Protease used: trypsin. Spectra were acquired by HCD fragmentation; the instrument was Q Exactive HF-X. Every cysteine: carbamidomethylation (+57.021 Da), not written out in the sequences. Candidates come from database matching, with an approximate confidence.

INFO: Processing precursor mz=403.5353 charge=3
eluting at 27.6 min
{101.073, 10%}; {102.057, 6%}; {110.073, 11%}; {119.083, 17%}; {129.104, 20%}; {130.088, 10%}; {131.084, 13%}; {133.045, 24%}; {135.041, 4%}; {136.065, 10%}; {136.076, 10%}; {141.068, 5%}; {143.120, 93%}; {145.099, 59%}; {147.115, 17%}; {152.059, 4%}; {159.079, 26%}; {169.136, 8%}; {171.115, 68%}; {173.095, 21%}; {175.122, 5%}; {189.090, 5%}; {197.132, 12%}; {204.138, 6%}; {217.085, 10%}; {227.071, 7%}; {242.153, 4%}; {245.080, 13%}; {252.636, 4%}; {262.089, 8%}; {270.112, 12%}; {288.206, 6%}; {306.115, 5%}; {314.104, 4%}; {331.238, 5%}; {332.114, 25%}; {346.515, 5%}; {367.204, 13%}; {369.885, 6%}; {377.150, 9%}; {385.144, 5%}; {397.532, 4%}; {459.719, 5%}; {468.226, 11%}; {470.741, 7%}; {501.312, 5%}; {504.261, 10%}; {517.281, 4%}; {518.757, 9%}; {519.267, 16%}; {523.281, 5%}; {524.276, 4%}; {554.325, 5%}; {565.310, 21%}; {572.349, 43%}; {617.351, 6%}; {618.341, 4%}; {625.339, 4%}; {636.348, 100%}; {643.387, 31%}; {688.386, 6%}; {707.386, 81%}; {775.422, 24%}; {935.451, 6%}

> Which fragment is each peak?
- y1, 147.12
- y3, 367.20
- y4, 504.26
- y4(2+), 252.64
- y5, 617.35
- y6, 688.39
- y7, 775.42
- y8, 935.45
- y8(2+), 468.23
- y9(2+), 518.76
- b2, 173.10
- y1-H2O, 129.10
- y1-NH3, 130.09
- y8-NH3(2+), 459.72
- a2, 145.10
- parent-H2O(3+), 397.53
- Imm-H, 110.07
- Imm-C(cam), 133.05
- Imm-Y, 136.08

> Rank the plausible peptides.
TATCSALHGYK
Posterior probability: 0.99
Looks chimeric with: VAASM(+15.99)ALK, charge 2, m/z 403.73; its peaks: b2 171.12, b3 242.15, y3 331.24, y5 565.31, y6 636.35, y7 707.39